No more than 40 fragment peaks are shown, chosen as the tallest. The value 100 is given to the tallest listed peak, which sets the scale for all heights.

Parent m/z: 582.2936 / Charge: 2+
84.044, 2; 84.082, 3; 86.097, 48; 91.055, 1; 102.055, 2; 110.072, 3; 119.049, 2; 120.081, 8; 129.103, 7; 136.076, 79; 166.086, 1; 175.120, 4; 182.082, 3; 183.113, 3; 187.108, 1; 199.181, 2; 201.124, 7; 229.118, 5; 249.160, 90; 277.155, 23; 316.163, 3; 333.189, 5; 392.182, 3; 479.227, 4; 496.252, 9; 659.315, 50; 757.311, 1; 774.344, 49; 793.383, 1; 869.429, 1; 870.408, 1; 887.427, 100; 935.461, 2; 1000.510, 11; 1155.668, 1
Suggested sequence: YIIDYYGTR, 0.99
Mods: none
Calculated monoisotopic mass: 1162.5659 Da
Matched intensity: 92%
Protein: TM2 domain-containing protein 1 (TM2D1, Q9BX74)
Residues: 181-189
Precursor neutral mass: 1162.573 Da
Labelled peaks:
84.044, 2 ?; 84.082, 3 ?; 86.097, 48 immonium L/I; 91.055, 1 ?; 102.055, 2 ?; 110.072, 3 ?; 119.049, 2 ?; 120.081, 8 ?; 129.103, 7 ?; 136.076, 79 immonium Y; 166.086, 1 ?; 175.120, 4 y1; 182.082, 3 ?; 183.113, 3 ?; 187.108, 1 ?; 199.181, 2 ?; 201.124, 7 internal-ID-CO; 229.118, 5 internal-ID; 249.160, 90 a2; 277.155, 23 b2; 316.163, 3 y3-NH3; 333.189, 5 y3; 392.182, 3 internal-IDY; 479.227, 4 y4-NH3; 496.252, 9 y4; 659.315, 50 y5; 757.311, 1 y6-NH3; 774.344, 49 y6; 793.383, 1 ?; 869.429, 1 ?; 870.408, 1 b7-H2O; 887.427, 100 y7; 935.461, 2 ?; 1000.510, 11 y8; 1155.668, 1 ?

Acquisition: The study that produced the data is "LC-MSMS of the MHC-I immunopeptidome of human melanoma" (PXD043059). This one is from Homo sapiens. The sample: extract: MHC class I immunoprecipitated peptides. Protease treatment was omitted before the peptides were measured. Acquired on orbitrap.